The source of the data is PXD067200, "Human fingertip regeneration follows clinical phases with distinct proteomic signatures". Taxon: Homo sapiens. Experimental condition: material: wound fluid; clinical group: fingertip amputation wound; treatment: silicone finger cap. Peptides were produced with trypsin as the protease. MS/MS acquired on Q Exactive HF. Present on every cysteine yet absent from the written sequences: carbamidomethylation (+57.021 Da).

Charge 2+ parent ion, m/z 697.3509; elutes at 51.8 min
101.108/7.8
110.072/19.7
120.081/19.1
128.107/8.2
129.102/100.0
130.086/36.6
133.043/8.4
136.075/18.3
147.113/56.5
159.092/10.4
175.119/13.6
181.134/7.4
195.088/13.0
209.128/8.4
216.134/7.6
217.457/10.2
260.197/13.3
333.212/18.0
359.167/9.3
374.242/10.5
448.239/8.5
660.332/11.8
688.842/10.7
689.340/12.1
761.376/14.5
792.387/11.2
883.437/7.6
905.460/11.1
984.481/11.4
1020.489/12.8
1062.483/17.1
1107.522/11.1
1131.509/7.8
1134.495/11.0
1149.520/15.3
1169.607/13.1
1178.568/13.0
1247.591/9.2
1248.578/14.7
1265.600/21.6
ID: KSASDLTW(ox)DNLK (medium, 70%)
Measured neutral mass: 1392.687 Da
Fragment assignments:
* 147.113 = y_1
* 260.197 = y_2
* 374.242 = y_3
* 792.387 = y_6
* 1020.489 = y_8
* 1107.522 = y_9
* 1178.568 = y_10
* 1265.600 = y_11
* 216.134 = b_2
* 1134.495 = b_10
* 1247.591 = b_11
* 129.102 = y_1-H2O
* 130.086 = y_1-NH3
* 1248.578 = y_11-NH3
* 101.108 = a_1
* 688.842 = prec-NH3++
* 159.092 = W immonium
* 689.340 = prec-NH3++ M+1